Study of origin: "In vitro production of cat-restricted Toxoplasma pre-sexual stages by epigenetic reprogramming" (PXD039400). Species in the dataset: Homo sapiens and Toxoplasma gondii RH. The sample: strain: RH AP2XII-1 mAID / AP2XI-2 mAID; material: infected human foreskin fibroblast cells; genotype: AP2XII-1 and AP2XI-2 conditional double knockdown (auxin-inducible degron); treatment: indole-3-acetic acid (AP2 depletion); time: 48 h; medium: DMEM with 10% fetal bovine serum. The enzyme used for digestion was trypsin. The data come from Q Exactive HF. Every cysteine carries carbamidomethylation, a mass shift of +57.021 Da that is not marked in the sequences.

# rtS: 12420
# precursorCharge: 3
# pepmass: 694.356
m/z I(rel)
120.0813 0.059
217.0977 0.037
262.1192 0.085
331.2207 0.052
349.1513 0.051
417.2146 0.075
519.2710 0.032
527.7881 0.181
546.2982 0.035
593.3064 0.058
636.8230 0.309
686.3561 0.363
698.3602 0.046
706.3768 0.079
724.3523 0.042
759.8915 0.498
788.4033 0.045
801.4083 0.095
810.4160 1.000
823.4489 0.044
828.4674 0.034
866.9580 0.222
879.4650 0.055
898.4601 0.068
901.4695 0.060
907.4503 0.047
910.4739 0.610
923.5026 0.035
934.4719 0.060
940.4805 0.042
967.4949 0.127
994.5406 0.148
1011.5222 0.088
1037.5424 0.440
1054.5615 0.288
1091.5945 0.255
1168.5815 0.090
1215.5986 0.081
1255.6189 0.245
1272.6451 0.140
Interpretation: FNSLTFVSMPELTAPDRR
Match confidence: 0.99
Other possibilities: n/a
Chemical formula: C92H145N25O28S | Monoisotopic mass: 2080.0412 Da | Intensity explained: 81% | Precursor neutral mass: 2080.046 Da | Stretches of unproven order: P10-E11, L12-D16
Fragment annotation: 331.2207 y2 | 828.4674 y7 | 1054.5615 y9 | 527.7881 y9²⁺ | 593.3064 y10²⁺ | 1272.6451 y11 | 636.8230 y11²⁺ | 686.3561 y12²⁺ | 759.8915 y13²⁺ | 810.4160 y14²⁺ | 866.9580 y15²⁺ | 910.4739 y16²⁺ | 967.4949 y17²⁺ | 262.1192 b2 | 349.1513 b3 | 698.3602 y6-NH3 | 940.4805 y8-NH3 | 1037.5424 y9-NH3 | 519.2710 y9-NH3²⁺ | 1168.5815 y10-NH3 | 1255.6189 y11-NH3 | 801.4083 y14-H2O²⁺ | 901.4695 y16-H2O²⁺ | 120.0813 imm F